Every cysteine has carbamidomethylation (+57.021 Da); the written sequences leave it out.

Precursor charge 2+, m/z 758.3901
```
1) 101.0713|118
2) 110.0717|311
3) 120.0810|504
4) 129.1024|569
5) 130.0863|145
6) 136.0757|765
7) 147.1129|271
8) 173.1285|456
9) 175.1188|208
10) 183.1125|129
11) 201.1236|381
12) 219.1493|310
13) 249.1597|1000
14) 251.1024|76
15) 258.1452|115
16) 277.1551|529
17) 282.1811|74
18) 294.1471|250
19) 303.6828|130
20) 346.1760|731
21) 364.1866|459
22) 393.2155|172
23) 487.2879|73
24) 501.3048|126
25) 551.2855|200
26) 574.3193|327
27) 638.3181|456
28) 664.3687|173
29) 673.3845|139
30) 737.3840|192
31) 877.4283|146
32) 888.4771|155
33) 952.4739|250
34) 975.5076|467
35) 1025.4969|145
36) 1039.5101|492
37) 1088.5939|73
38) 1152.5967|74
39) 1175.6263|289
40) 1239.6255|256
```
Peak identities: {"249.1597": "a2", "136.0757": "imm Y", "346.1760": "b3-H2O", "129.1024": "y1-H2O", "277.1551": "b2", "1039.5101": "y10", "975.5076": "y10-CH4SO", "364.1866": "b3", "173.1285": "SI-CO internal", "638.3181": "y6", "201.1236": "SI internal", "574.3193": "y6-CH4SO", "1175.6263": "y12-CH4SO", "147.1129": "y1", "1239.6255": "y12", "294.1471": "y2", "952.4739": "y9", "551.2855": "y5", "737.3840": "y7", "393.2155": "y3", "888.4771": "y9-CH4SO", "130.0863": "y1-NH3", "673.3845": "y7-CH4SO", "183.1125": "SI-H2O internal", "101.0713": "imm Q", "258.1452": "SAV internal", "251.1024": "YS internal", "1152.5967": "y11", "1088.5939": "y11-CH4SO", "487.2879": "y5-CH4SO"}
Call: LYSISSQVSSAVM[Oxidation]K 99%
Modified residues: oxidation on M13
Share of listed intensity explained: 82%
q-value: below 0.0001
Protein match: Pro-interleukin-16 (IL16, Q14005)
Location: 987-1000
Precursor neutral mass: 1514.766 Da

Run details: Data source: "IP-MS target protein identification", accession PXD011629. Recorded for this sample: material: SDS-PAGE gel band of immunoprecipitate; treatment: immunoprecipitation with monoclonal antibody; extract: antibody pull-down, in-gel digest. The peptides result from digestion with trypsin. The data were collected using HCD fragmentation.